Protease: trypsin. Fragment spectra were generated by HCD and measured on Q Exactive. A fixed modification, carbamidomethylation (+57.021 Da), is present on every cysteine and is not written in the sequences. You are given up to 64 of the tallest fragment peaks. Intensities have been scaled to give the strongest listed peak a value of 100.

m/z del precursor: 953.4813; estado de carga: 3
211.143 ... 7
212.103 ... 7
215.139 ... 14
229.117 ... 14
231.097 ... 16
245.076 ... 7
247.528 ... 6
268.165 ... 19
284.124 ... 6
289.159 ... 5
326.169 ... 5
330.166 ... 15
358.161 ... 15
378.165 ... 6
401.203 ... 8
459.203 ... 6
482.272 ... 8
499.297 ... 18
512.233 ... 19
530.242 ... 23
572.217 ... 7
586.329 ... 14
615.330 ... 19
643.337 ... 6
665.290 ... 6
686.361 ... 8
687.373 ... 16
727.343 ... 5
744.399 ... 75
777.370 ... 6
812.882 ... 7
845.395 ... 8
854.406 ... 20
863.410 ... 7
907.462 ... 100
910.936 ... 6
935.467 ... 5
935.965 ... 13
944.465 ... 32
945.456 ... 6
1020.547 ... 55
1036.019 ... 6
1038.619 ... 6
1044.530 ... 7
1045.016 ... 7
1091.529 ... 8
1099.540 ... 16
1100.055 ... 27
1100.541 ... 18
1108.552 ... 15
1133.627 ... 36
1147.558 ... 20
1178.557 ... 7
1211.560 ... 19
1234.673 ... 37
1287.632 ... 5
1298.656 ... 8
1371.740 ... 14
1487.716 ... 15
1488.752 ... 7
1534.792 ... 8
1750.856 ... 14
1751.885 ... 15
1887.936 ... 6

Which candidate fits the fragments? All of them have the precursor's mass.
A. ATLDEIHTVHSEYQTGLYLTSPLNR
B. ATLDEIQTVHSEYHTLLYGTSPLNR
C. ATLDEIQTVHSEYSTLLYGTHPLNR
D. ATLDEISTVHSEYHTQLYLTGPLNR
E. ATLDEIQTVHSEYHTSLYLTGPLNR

Pick B, ATLDEIQTVHSEYHTLLYGTSPLNR.

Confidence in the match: very strong, 99%
Fragment annotation: 907.462 = y8; 744.399 = y7; 1020.547 = y9; 1234.673 = y11; 1133.627 = y10; 944.465 = y16^2; 1100.055 = y19-NH3^2; 530.242 = b5; 854.406 = b15-H2O^2; 512.233 = b5-H2O; 268.165 = b3-H2O; 615.330 = a6; 499.297 = y4; 687.373 = y6; 1099.540 = y19-H2O^2; 1487.716 = b13; 330.166 = int TLD; 358.161 = int LDE; 1108.552 = b10; 586.329 = y5; 1750.856 = y15; 229.117 = int LD; 215.139 = int TL; 1371.740 = y12; 935.965 = y16-NH3^2; 686.361 = y12^2; 482.272 = y4-NH3; 401.203 = b4; 1534.792 = y13; 1091.529 = b10-NH3; 211.143 = int PL; 863.410 = b15^2; 812.882 = b14^2; 245.076 = int DE; 1044.530 = y18^2; 1178.557 = b11-NH3; 1036.019 = y18-NH3^2; 459.203 = int TLDE; 643.337 = b6; 1887.936 = y16; 910.936 = b16-H2O^2; 289.159 = y2; 935.467 = y16-H2O^2